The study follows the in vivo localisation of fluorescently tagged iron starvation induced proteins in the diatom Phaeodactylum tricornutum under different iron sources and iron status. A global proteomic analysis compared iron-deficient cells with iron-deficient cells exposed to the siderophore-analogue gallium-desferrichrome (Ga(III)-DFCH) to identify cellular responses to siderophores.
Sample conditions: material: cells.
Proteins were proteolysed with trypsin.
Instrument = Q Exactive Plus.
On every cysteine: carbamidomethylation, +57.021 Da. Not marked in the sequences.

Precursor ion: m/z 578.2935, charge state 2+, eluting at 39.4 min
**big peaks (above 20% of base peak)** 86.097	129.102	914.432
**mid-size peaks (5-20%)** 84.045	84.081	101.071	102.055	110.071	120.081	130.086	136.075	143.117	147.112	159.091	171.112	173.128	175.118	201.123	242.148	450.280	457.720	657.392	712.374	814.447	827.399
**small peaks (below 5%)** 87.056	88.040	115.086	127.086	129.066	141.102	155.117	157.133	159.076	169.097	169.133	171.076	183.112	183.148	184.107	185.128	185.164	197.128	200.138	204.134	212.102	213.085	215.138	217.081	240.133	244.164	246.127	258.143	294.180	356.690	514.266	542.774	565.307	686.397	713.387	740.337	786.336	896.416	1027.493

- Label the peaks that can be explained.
  147.112,y1+
294.180,y2+
450.280,y3+
565.307,y4+
712.374,y5+
356.690,y5++
827.399,y6+
914.432,y7+
457.720,y7++
514.266,y8++
542.774,y9++
129.066,b2+
242.148,b3+
129.102,y1-H2O+
130.086,y1-NH3+
896.416,y7-H2O+
101.071,a2+
143.117,GL-CO internal
171.112,GL internal
173.128,LS-CO internal
183.112,LS-H2O internal
201.123,LS internal
240.133,GLS-H2O internal
258.143,GLS internal
84.081,Imm-K-NH3
86.097,Imm-L/I
88.040,Imm-D
120.081,Imm-F

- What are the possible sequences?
  AGLSDFDRFK - high, 99%

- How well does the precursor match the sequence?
  Calculated m/z: 578.2933; error: +0.4 ppm.

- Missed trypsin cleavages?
  The sequence shows 1: after R8.

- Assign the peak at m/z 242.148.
  The m/z 242.148 peak is b3+, meaning the first 3 residues (AGL), charge 1+.

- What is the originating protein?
  Large ribosomal subunit protein eL14 domain-containing protein (PTTT1_LOCUS45614, A0A8J9SEM6), residues 104 to 113.